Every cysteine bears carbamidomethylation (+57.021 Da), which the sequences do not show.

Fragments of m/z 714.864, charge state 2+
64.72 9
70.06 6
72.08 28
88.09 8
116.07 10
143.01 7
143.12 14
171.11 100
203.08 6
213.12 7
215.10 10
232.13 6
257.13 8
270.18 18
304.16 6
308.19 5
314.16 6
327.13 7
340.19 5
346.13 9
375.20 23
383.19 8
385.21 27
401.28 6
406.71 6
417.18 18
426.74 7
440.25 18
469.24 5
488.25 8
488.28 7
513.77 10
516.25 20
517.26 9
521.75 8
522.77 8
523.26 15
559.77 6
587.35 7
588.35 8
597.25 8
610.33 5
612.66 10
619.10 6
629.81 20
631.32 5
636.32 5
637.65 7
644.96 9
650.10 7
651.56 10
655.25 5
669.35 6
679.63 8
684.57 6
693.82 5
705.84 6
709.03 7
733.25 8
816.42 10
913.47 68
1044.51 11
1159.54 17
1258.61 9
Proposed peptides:
#1 AVVDMPNDVIAER [firm]
Modifications: none; Formula: C60H101N17O21S; Intensity explained: 53%; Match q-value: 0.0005; Protein: Flavin-dependent dehydrogenase (ydiS, I3R859); Residues: 196-208; Protein's organism: Haloferax mediterranei; Residues the ladder does not order: A1-V2, N7-D8, E12-R13
Identified fragments: 171.11 b2; 913.47 y8; 72.08 imm(V); 385.21 b4; 375.20 y3; 629.81 y11 2+; 516.25 b5; 270.18 b3; 1159.54 y10; 143.12 a2; 1044.51 y9; 816.42 y7; 215.10 internal-VD; 1258.61 y11; 522.77 y9 2+; 488.28 y4; 587.35 y5; 304.16 y2

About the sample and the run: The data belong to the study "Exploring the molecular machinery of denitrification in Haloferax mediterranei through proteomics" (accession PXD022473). The sample was taken from Haloferax mediterranei ATCC 33500. Conditions of this sample: strain: R-4 (ATCC 33500); material: membrane fraction (detergent micelles); genotype: wild type; treatment: anaerobic with 50 mM nitrate (denitrifying); time: 6 days anaerobic incubation; medium: 20% salt water with 0.5% yeast extract; extract: Triton X-100 solubilised membrane proteins; method: reversed-phase peptide LC, positive ESI QTOF, Auto MS/MS. The protease used was trypsin. Ions fragmented via CID.